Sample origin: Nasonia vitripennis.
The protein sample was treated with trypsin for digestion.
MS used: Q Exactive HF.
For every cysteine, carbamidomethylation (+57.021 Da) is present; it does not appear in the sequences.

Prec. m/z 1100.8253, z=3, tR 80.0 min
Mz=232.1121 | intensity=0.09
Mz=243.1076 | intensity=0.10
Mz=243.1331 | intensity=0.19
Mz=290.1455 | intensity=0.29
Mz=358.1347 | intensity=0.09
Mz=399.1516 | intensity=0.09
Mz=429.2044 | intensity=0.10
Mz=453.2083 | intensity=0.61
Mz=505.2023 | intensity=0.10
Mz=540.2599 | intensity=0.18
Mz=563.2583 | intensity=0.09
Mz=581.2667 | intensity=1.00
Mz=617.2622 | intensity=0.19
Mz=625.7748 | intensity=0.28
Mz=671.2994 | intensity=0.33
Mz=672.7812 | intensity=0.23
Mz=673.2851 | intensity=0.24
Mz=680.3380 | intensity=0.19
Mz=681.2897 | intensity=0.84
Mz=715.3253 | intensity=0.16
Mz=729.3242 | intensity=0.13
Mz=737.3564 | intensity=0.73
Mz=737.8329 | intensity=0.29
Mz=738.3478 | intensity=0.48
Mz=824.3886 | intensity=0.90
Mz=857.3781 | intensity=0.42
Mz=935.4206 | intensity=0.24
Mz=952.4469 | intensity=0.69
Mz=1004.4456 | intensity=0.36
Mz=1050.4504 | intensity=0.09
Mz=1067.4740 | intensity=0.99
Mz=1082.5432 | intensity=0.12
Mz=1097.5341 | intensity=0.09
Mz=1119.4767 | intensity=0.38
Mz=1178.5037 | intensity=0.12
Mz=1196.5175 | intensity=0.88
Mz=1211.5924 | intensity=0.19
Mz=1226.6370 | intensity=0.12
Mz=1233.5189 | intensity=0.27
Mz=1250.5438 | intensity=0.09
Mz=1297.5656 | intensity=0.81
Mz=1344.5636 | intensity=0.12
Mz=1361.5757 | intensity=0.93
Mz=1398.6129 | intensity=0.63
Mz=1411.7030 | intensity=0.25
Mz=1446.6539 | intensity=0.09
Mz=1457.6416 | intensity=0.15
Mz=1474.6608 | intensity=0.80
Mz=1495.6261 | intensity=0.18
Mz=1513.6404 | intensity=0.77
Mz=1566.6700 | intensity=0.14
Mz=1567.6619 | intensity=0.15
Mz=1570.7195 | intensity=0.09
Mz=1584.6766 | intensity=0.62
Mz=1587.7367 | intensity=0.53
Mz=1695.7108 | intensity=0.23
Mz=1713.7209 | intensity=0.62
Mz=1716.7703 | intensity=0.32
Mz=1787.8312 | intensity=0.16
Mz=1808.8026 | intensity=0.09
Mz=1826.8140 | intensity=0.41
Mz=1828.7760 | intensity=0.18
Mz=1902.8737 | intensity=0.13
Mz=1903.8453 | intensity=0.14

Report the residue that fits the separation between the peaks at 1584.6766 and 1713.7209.
The residue matching the gap of 129.0443 is glutamate (E), residue mass 129.0426.

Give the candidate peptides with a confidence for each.
MTVAHMWFDNQIIEADTTEDQSGVQYDR (almost certain)

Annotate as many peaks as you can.
  243.1076 NQ internal
  243.1331 IE internal
  290.1455 y2
  358.1347 DNQ internal
  453.2083 y3
  505.2023 FDNQ internal
  540.2599 b5
  563.2583 y4-H2O
  581.2667 y4
  617.2622 b10²⁺
  671.2994 b6
  672.7812 b11-NH3²⁺
  673.2851 b11-NH3²⁺+i
  680.3380 y5
  681.2897 b11²⁺
  729.3242 b12-NH3²⁺
  737.3564 y6
  737.8329 b12²⁺
  824.3886 y7
  857.3781 b7
  935.4206 y8-NH3
  952.4469 y8
  1004.4456 b8
  1050.4504 y9-NH3
  1067.4740 y9
  1119.4767 b9
  1178.5037 y10-H2O
  1196.5175 y10
  1233.5189 b10
  1297.5656 y11
  1361.5757 b11
  1398.6129 y12
  1457.6416 b12-NH3
  1474.6608 b12
  1495.6261 y13-H2O
  1513.6404 y13
  1566.6700 y14-H2O
  1567.6619 y14-NH3
  1570.7195 b13-NH3
  1584.6766 y14
  1587.7367 b13
  1695.7108 y15-H2O
  1713.7209 y15
  1787.8312 b15
  1808.8026 y16-H2O
  1826.8140 y16

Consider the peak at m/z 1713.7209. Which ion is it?
The m/z 1713.7209 peak is y15, meaning the last 15 residues (EADTTEDQSGVQYDR), charge 1+.